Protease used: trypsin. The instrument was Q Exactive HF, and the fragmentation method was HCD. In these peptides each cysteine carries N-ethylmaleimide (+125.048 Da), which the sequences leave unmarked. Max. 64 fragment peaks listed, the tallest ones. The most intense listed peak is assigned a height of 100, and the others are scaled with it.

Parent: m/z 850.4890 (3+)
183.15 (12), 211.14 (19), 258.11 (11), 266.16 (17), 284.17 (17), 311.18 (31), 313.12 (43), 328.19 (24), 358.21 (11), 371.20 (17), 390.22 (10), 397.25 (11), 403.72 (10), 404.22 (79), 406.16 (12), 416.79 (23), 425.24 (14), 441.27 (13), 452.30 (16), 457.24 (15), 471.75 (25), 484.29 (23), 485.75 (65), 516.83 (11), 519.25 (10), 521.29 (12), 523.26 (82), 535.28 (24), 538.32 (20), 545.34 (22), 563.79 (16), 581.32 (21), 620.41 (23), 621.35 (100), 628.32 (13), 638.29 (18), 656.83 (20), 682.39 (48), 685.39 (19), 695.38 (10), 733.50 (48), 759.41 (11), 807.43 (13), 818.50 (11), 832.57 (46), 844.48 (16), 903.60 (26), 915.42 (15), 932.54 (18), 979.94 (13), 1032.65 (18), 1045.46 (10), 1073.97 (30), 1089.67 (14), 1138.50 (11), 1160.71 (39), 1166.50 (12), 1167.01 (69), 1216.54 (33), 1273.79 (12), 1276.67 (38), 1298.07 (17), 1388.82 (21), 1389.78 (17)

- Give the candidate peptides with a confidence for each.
  R(+10)LNIIIVAEGAIDTQNK(+8)PITSEK(+8)
Confidence: near certain, 99%

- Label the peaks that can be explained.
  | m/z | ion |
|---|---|
| 733.50 | b6 |
| 682.39 | y6 |
| 832.57 | b7 |
| 1160.71 | b11 |
| 1276.67 | y11 |
| 903.60 | b8 |
| 620.41 | b5 |
| 416.79 | b7^2+ |
| 545.34 | b10^2+ |
| 581.32 | y10^2+ |
| 1388.82 | b13 |
| 1032.65 | b9 |
| 932.54 | y8 |
| 266.16 | y2-H2O |
| 284.17 | y2 |
| 371.20 | y3 |
| 452.30 | b8^2+ |
| 844.48 | prec-H2O^3+ |
| 1089.67 | b10 |
| 1273.79 | b12 |
| 258.11 | internal AEG |
| 759.41 | y14^2+ |
| 516.83 | b9^2+ |
| 818.50 | y7 |
| 695.38 | y12^2+ |

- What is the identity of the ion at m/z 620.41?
  m/z 620.41 is b5: the first 5 residues (RLNII), charge 1+.